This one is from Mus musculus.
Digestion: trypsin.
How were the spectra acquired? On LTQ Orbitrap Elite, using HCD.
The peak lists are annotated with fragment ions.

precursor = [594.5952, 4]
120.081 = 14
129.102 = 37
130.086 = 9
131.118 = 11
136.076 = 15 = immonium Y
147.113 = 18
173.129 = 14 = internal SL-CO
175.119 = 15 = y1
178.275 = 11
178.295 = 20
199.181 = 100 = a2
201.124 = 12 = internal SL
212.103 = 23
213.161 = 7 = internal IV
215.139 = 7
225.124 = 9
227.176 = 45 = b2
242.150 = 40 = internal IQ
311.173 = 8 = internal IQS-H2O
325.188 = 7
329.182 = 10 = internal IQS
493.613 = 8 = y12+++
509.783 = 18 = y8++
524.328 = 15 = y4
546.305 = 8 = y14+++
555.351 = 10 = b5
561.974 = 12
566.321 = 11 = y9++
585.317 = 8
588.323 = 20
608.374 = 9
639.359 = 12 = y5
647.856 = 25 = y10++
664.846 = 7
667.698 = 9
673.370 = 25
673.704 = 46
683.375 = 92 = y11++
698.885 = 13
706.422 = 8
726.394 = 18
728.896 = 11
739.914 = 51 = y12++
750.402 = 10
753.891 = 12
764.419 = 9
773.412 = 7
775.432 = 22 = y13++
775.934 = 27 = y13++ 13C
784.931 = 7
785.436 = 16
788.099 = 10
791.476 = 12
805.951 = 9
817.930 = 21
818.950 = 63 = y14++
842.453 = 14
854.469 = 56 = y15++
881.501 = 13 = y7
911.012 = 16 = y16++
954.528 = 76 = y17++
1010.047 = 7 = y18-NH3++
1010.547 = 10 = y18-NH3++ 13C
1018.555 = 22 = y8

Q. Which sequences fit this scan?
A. LIIQSLASAIAYLHNKDIVHR, probability 0.99

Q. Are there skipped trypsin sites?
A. 1 found, after K16.

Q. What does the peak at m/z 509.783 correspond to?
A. Ion: y8++. m/z: 509.783. Corresponds to the last 8 residues (HNKDIVHR), charge 2+.

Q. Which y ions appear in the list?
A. y1, y4, y5, y7, y8, y9, y10, y11, y12, y13, y14, y15, y16 and y17.